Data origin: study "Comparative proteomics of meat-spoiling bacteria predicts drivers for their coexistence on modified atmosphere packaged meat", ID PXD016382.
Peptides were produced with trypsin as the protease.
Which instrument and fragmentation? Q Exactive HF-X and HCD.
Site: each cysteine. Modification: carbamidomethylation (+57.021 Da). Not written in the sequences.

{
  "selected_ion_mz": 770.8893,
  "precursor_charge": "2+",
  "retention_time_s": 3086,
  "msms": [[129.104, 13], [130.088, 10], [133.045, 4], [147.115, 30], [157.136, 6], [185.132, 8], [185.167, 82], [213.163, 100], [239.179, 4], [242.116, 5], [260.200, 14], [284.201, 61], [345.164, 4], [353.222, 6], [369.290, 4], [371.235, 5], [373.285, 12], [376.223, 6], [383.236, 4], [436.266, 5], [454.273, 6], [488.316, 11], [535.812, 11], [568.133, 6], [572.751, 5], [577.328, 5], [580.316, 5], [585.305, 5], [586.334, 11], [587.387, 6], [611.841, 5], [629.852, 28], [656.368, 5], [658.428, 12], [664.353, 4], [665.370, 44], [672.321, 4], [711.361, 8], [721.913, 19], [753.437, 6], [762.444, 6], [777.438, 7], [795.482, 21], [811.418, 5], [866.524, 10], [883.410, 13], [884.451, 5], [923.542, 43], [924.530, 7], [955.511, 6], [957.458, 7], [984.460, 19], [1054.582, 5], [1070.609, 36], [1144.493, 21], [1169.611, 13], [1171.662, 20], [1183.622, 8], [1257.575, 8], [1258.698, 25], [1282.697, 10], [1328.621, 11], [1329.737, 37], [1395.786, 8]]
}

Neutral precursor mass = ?
1539.764 Da, from (m/z − 1.00728) × 2.

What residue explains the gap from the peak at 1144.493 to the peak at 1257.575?
Gap of 113.082 observed, consistent with residue mass 113.084 for leucine or isoleucine (L/I).

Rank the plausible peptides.
- VLALCTGDMGFSAAK: 99%

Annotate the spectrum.
mz,ion
147.12,y1
376.22,y4
580.32,y6
711.36,y7
883.41,y9
984.46,y10
1144.49,y11
572.75,y11 2+
1257.58,y12
1328.62,y13
213.16,b2
284.20,b3
129.10,y1-H2O
130.09,y1-NH3
185.17,a2
157.14,int. LA-CO
185.13,int. LA
345.16,int. ALC
133.05,immonium C(cam)
Another precursor seems to contribute: VLASTFGAHAVDLLK (2+, m/z 771.45): y2 260.20, b4 371.24, y3 373.29, y4 488.32, y5 587.39, y7 795.48, y8 866.52, y9 923.54, b10 955.51, b11 1054.58, y10 1070.61, b12 1169.61, y11 1171.66, y12 1258.70, b13 1282.70, y13 1329.74, b14 1395.79